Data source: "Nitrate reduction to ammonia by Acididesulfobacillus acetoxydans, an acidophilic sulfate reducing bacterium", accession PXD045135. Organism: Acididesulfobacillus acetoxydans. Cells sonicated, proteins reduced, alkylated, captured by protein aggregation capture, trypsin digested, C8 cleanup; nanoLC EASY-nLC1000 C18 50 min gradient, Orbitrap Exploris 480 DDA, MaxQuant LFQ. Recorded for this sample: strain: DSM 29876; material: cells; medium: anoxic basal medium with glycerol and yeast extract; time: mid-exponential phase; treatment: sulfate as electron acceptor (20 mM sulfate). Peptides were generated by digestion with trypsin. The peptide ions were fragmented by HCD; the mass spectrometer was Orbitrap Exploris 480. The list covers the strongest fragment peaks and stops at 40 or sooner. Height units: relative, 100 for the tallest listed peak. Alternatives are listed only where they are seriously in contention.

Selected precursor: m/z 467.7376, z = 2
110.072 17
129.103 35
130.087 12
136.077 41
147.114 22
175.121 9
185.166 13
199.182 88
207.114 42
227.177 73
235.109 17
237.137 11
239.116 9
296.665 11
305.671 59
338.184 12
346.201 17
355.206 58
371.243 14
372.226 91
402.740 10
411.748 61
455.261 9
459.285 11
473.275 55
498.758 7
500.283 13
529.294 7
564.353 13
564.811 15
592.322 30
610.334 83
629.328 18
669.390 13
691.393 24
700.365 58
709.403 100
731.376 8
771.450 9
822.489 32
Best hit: AYAEEPVR, almost certain
Theoretical neutral mass: 933.4556 Da
What each peak is: Imm-Y at 136.077, y1 at 175.121, a2 at 207.114, b2 at 235.109, y3 at 371.243, y4 at 500.283, y5 at 629.328, y6 at 700.365
Another precursor seems to contribute: ILVHTPGAK, charge 2, m/z 468.29; its peaks: y1 at 147.114, b2 at 227.177, y4 at 372.226, y5 at 473.275, b5 at 564.353, y6 at 610.334, y7 at 709.403, y8 at 822.489